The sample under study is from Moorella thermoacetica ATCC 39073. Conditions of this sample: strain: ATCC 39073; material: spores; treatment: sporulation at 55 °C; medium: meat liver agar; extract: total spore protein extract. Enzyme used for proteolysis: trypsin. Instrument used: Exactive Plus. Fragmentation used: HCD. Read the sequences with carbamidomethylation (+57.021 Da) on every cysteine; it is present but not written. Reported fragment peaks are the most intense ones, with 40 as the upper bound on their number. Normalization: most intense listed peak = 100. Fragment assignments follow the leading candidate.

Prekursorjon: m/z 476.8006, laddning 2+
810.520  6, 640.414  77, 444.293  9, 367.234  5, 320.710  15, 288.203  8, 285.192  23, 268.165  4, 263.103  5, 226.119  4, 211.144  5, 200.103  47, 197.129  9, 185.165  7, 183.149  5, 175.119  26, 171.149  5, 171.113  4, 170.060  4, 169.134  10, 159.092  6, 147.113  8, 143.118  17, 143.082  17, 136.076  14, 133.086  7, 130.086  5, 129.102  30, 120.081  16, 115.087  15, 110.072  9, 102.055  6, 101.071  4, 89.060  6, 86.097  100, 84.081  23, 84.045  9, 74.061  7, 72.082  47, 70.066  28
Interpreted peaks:
175.119,y1
444.293,y4
640.414,y6
320.710,y6(2+)
810.520,y8
143.082,b2
200.103,b3
115.087,a2
143.118,internal GL-CO
169.134,internal PV-CO
171.113,internal GL
183.149,internal LP-CO
197.129,internal PV
211.144,internal LP
268.165,internal GLP
367.234,internal GLPV
70.066,immonium P
72.082,immonium V
86.097,immonium L/I
Candidate: AAGLPVVAVR (very high)
Molecular formula: C43H77N13O11
Calculated monoisotopic mass: 951.5866 Da
Intensity explained: 68%
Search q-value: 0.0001
Precursor neutral mass: 951.587 Da
Stretches of unproven order: P5-V6, V7-V9